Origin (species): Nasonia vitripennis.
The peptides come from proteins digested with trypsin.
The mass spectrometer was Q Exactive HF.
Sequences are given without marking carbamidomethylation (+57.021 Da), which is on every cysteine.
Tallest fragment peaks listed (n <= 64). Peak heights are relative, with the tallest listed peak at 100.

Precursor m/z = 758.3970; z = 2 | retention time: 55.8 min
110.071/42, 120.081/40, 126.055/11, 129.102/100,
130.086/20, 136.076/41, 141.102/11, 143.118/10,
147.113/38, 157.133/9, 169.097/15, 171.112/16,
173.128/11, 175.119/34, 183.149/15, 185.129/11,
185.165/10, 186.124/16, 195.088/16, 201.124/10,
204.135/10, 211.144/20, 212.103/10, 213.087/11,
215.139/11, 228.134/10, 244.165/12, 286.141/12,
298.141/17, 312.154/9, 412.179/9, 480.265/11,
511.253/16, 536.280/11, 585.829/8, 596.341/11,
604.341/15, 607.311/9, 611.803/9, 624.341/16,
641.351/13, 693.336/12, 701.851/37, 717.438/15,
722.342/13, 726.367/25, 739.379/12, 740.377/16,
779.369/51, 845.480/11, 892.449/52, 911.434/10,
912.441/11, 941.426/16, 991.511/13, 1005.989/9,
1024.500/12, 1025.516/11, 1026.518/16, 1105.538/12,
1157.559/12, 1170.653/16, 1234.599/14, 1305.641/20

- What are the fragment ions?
  147.113 is y1 +K; 536.280 is y5; 722.342 is y7 +GE; 779.369 is y8 +G; 892.449 is y9 +L; 991.511 is y10 +V; 1234.599 is y12 +EN; 1305.641 is y13 +A; 701.851 is y14++ +P; 211.144 is b2 +IP; 624.341 is b6; 129.102 is y1-H2O; 130.086 is y1-NH3; 693.336 is y14-NH3++; 607.311 is b6-NH3; 183.149 is a2; 596.341 is a6; 228.134 is internal LGG; 298.141 is internal PAE; 412.179 is internal PAEN; 511.253 is internal PAENV; 120.081 is imm(F)

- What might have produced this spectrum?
    IPAENVLGGEGQGFK (very strong)

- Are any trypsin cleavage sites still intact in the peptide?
  Zero.

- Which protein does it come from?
  Very long-chain specific acyl-CoA dehydrogenase, mitochondrial (A0A7M7G2G8), residues 297 to 311.

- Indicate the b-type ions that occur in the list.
  b2 and b6.

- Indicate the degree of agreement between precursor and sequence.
  The calculated m/z comes out at 758.3937, for an error of +4.3 ppm.